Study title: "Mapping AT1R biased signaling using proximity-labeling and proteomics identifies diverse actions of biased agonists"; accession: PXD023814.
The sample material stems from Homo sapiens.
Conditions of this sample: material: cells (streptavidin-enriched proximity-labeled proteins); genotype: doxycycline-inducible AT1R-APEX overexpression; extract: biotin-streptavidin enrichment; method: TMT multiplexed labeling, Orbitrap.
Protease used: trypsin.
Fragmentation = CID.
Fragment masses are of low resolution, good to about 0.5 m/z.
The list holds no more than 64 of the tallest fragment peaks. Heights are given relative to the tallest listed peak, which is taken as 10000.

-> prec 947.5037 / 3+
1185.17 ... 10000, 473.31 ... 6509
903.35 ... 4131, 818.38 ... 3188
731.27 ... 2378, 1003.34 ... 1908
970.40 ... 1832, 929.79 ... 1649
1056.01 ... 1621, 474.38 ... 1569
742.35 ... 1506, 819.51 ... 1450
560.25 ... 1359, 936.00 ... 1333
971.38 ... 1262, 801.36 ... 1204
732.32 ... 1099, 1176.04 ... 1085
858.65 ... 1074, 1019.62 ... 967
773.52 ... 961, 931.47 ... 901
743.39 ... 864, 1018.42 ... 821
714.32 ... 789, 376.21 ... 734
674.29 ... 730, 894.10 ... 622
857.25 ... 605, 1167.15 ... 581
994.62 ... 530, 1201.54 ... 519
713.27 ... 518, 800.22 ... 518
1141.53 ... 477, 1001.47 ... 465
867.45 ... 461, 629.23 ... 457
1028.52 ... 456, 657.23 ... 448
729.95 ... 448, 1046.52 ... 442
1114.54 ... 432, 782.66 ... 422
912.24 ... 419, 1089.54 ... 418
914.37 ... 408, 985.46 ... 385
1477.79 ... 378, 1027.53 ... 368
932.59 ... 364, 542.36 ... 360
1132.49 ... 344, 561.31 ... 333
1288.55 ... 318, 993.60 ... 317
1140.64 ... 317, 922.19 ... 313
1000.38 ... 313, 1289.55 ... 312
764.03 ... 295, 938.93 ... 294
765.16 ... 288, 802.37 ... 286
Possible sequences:
- [TMT6plex]-AQSLIDLGSSSSTSSTASLSGNSPK[TMT6plex] (confidence 0.99)
Theoretical neutral mass: 2839.4817 Da
Precursor mass error: +2.7 ppm
Cleavages seen: 17 of 24
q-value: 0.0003
Protein: Intersectin-2 (ITSN2, Q9NZM3)
Species: Homo sapiens
Assigned peaks:
376.21,y1
473.31,y2
560.25,y3
674.29,y4
731.27,y5
818.38,y6
931.47,y7
1018.42,y8
1089.54,y9
936.00,y18²⁺
629.23,b4
742.35,b5
857.25,b6
970.40,b7
1027.53,b8
1114.54,b9
1201.54,b10
1288.55,b11
1056.01,b20²⁺
713.27,y5-H2O
801.36,y6-NH3
914.37,y7-NH3
1000.38,y8-H2O
1001.47,y8-NH3
729.95,b13-H2O²⁺
773.52,b14-H2O²⁺
867.45,b16-H2O²⁺
903.35,b17-H2O²⁺
1046.52,b20-H2O²⁺
1176.04,b23-H2O²⁺ or b23-NH3²⁺
474.38,y2 isotope
561.31,y3 isotope
732.32,y5 isotope
743.39,b5 isotope
802.37,y6-NH3 isotope
819.51,y6 isotope
932.59,y7 isotope
971.38,b7 isotope
1289.55,b11 isotope